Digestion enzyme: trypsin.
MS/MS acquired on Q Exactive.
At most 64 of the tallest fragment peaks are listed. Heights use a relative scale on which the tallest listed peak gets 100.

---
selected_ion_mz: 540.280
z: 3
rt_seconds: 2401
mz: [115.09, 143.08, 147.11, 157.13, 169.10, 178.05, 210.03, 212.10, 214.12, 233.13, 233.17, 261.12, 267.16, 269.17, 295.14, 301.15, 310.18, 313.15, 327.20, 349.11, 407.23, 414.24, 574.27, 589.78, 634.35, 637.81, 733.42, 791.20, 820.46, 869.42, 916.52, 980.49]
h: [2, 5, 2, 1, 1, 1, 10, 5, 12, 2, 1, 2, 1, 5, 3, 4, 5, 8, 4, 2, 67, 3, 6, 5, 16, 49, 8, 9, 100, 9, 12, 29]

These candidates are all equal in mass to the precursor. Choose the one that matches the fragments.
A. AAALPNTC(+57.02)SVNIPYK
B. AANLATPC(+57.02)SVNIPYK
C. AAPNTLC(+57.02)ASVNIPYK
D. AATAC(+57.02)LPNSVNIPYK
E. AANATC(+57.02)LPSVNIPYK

A = AAALPNTC(+57.02)SVNIPYK. Matching the b and y ions to the spectrum gives 10 for A, 8 for B, 7 for C, 7 for D and 7 for E.

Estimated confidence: 0.99
Labelled peaks:
820.46,y7
407.23,y3
637.81,y11-H2O++
980.49,y8
634.35,y5
214.12,b3
313.15,int(PNT)
733.42,y6
589.78,y10-NH3++
143.08,b2
310.18,y2
212.10,int(PN)
327.20,b4
301.15,int(SVN)
295.14,int(PNT-H2O)
261.12,int(PY)
115.09,a2
233.13,int(PY-CO)
349.11,int(TC(+57.02)S)
147.11,y1